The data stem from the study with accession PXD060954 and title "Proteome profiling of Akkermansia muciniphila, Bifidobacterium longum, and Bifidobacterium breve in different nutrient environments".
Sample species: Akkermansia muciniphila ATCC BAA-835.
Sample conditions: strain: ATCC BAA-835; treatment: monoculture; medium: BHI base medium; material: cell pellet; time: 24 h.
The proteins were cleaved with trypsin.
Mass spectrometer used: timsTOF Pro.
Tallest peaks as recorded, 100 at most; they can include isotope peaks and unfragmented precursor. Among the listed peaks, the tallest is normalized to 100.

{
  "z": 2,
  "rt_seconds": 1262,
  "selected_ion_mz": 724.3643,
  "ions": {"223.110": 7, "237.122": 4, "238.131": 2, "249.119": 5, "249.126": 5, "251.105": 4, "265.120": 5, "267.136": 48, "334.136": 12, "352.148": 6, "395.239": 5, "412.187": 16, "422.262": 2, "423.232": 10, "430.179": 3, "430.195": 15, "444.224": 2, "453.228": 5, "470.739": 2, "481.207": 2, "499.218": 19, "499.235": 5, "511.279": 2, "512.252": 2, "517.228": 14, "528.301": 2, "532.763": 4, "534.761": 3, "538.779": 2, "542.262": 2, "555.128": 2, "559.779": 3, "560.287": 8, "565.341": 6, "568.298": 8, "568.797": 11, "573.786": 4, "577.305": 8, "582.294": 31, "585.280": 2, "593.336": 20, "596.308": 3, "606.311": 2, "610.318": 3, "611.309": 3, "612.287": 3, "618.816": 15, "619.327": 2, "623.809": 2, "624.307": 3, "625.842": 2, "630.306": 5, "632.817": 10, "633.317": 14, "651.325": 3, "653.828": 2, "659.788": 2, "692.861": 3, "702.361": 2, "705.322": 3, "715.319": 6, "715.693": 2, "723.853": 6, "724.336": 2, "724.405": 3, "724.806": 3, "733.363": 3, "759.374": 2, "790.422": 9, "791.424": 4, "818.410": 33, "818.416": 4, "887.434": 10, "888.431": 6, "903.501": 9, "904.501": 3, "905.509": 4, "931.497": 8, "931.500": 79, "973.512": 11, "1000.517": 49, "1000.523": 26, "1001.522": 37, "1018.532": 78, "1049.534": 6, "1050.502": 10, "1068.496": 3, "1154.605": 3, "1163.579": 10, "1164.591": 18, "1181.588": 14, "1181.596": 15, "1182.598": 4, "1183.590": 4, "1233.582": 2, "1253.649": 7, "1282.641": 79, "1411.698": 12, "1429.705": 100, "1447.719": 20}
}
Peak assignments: 1282.64 [b13], 931.50 [b10], 1018.53 [b11], 267.14 [y2], 582.29 [b12-H2O 2+], 1000.52 [b11-H2O], 593.34 [b6], 1447.72 [precursor], 499.22 [y4-H2O], 412.19 [y3-H2O], 1181.60 [b12], 430.20 [y3], 517.23 [y4], 633.32 [b13-NH3 2+], 1163.58 [b12-H2O], 632.82 [b13-H2O 2+], 423.23 [b4], 790.42 [a9], 903.50 [a10], 352.15 [SYT internal], 565.34 [a6], 265.12 [YT internal], 249.13 [y2-H2O], 630.31 [y5], 395.24 [a4], 791.42 [a9 iso1], 818.42 [b9], 1182.60 [b12 iso1], 237.12 [YT-CO internal], 905.51 [a10 iso2], 904.50 [a10 iso1], 1233.58 [y12]
Putative peptide: LTAHGIN(-nh3)GALSYTF
Confidence in the match: 70%
Close rivals: another sequence or form 30%
Observed mass: 1446.714 Da